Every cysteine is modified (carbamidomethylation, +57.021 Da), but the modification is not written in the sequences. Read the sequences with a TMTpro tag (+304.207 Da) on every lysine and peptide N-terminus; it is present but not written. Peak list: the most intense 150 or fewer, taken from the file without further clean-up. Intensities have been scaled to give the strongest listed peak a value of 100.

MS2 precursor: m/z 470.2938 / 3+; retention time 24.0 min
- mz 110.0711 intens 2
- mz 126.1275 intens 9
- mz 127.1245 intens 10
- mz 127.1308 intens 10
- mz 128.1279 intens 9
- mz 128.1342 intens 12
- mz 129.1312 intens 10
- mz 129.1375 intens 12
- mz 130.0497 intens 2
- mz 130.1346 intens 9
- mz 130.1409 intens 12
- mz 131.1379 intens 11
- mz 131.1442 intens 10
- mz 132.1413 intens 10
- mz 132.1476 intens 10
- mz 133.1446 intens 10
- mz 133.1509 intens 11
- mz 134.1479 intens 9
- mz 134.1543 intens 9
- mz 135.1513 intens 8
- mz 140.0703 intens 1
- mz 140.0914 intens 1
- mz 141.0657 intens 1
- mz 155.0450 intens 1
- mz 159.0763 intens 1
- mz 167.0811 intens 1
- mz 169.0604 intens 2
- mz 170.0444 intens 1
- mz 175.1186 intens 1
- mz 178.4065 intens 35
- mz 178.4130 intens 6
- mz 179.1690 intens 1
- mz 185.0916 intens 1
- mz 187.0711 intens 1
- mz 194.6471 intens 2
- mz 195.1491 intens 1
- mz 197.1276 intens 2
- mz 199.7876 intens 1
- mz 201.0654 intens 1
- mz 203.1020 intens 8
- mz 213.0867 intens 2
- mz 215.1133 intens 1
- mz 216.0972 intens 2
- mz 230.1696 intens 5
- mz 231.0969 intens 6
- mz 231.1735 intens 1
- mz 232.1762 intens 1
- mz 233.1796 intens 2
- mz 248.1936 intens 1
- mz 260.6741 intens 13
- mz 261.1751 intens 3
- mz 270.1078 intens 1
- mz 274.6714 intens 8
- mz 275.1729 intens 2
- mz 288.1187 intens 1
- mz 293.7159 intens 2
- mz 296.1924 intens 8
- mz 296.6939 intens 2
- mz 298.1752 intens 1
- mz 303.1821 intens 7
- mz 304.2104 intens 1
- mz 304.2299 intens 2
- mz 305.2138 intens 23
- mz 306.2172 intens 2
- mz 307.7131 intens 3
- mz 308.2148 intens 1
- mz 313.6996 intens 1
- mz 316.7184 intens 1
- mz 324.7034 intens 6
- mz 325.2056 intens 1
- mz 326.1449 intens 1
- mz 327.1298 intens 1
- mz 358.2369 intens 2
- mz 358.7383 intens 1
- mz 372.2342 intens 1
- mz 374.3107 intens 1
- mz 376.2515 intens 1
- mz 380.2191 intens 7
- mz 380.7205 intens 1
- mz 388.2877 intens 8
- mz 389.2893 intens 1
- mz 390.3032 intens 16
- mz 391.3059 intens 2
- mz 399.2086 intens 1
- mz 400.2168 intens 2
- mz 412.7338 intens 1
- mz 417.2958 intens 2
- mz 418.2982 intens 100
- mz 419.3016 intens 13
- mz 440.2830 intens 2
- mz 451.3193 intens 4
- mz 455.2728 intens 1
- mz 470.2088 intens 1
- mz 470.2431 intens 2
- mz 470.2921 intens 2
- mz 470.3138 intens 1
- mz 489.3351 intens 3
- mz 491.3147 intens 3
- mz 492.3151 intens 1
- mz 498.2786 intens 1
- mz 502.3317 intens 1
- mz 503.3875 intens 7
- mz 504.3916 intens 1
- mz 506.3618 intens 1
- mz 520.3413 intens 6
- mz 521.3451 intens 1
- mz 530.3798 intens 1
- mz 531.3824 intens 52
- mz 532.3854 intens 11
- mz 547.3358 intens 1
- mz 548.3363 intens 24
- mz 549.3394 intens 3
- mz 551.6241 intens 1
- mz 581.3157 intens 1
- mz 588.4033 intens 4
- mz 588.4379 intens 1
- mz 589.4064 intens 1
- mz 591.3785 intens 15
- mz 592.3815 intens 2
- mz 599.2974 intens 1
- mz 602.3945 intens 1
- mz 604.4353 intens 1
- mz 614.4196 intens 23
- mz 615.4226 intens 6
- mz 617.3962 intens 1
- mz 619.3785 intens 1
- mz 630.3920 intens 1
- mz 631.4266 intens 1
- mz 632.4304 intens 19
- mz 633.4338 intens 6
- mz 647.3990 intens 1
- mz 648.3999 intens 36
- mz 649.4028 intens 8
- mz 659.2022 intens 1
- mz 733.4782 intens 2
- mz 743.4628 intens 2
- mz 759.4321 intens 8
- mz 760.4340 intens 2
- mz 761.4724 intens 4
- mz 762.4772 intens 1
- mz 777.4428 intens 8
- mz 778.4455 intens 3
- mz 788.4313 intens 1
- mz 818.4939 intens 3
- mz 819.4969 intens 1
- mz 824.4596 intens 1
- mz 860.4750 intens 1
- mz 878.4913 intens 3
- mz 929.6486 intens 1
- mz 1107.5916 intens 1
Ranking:
1. LITEGAS[Dehydrated]K | 0.90
Elemental formula: C51[13C]14H111N11[15N]4O18 | Backbone bonds with an ion: 7 of 7 | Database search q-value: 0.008 | Source protein: Isocitrate dehydrogenase [NAD] subunit alpha, mitochondrial (IDH3A, P50213) | Residues: 170-177 | Organism: Homo sapiens | Order taken from the database: none
Ions assigned: reporter ion = 126.1275 | reporter ion = 127.1245 | reporter ion = 127.1308 | reporter ion = 128.1279 | reporter ion = 128.1342 | reporter ion = 129.1312 | reporter ion = 129.1375 | reporter ion = 130.1346 | reporter ion = 130.1409 | reporter ion = 131.1379 | reporter ion = 131.1442 | reporter ion = 132.1413 | reporter ion = 132.1476 | reporter ion = 133.1446 | reporter ion = 133.1509 | reporter ion = 134.1479 | reporter ion = 134.1543 | reporter ion = 135.1513 | int(AS[Dehydrated]) = 141.0657 | int(EG-CO) = 159.0763 | int(EG-H2O) = 169.0604 | int(EG) = 187.0711 | int(TE-CO) = 203.1020 | int(TE-H2O) = 213.0867 | int(TE) = 231.0969 | y2(2+) = 260.6741 | y2(2+) 13C = 261.1751 | int(TEG-H2O) = 270.1078 | int(TEG) = 288.1187 | y3(2+) = 296.1924 | y3(2+) 13C = 296.6939 | whole tag = 305.2138 | whole tag 13C = 306.2172 | y4(2+) = 324.7034 | y4(2+) 13C = 325.2056 | int(EGAS[Dehydrated]) = 327.1298 | y5-H2O(2+) = 380.2191 | y5-H2O(2+) 13C = 380.7205 | a1 = 390.3032 | a1 13C = 391.3059 | b1 = 418.2982 | b1 13C = 419.3016 | y1 = 451.3193 | prec(3+) = 470.2921 | y2-H2O = 502.3317 | a2 = 503.3875 | a2 13C = 504.3916 | y2 = 520.3413 | y2 13C = 521.3451 | b2 = 531.3824 | b2 13C = 532.3854 | y3 = 591.3785 | y3 13C = 592.3815 | a3 = 604.4353 | b3-H2O = 614.4196 | b3-H2O 13C = 615.4226 | y4-H2O = 630.3920 | b3 = 632.4304 | b3 13C = 633.4338 | y4 = 648.3999 | y4 13C = 649.4028 | a4 = 733.4782 | b4-H2O = 743.4628 | y5-H2O = 759.4321 | y5-H2O 13C = 760.4340 | b4 = 761.4724 | b4 13C = 762.4772 | y5 = 777.4428 | y5 13C = 778.4455 | b5 = 818.4939 | b5 13C = 819.4969 | y6-H2O = 860.4750 | y6 = 878.4913

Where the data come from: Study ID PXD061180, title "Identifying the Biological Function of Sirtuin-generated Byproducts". The sample material stems from Homo sapiens. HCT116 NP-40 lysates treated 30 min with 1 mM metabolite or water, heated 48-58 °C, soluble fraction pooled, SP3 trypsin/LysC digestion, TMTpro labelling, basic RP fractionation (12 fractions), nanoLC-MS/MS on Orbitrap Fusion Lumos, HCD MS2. Experimental condition: strain: HCT116; material: cell lysate; extract: soluble fraction after 48-58 °C heat gradient; multiplexed treatments: water control, O-acetyl-ADP-ribose, ADP-ribose, nicotinamide, NAD, AMP (1 mM each). The peptides come from proteins digested with trypsin. Fragment spectra were generated by HCD and measured on Orbitrap Fusion Lumos.